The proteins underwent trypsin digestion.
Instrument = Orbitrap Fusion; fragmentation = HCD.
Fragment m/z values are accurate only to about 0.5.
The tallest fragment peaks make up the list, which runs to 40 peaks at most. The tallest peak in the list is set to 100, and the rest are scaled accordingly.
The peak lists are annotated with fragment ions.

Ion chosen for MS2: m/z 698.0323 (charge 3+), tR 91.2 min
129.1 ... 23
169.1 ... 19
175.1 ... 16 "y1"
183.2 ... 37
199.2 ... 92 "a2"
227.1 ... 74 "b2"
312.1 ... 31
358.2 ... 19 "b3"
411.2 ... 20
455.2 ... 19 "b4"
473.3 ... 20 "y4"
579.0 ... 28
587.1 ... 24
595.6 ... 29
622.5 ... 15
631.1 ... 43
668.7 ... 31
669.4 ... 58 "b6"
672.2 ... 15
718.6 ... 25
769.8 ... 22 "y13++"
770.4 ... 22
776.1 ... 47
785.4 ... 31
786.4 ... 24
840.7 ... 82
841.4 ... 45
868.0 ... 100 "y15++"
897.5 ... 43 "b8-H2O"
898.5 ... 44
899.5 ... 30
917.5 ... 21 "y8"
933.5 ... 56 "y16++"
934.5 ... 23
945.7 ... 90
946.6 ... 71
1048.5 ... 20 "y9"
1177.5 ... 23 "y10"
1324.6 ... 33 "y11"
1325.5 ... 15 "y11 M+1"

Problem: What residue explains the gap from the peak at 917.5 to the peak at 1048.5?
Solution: The step is 131.0; methionine (M) has residue mass 131.0 and matches it.

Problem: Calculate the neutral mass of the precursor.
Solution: That works out to 2091.075 Da: (m/z − 1.00728) × 3.

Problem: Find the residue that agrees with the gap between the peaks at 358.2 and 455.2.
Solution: gap=97.0; residue=proline (P); residue mass=97.1

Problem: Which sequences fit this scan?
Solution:
#1 IIMPVDVFEMELSDKAVR	99%

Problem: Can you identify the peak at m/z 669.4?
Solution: m/z 669.4 corresponds to b6, i.e. the first 6 residues (IIMPVD), charge 1+.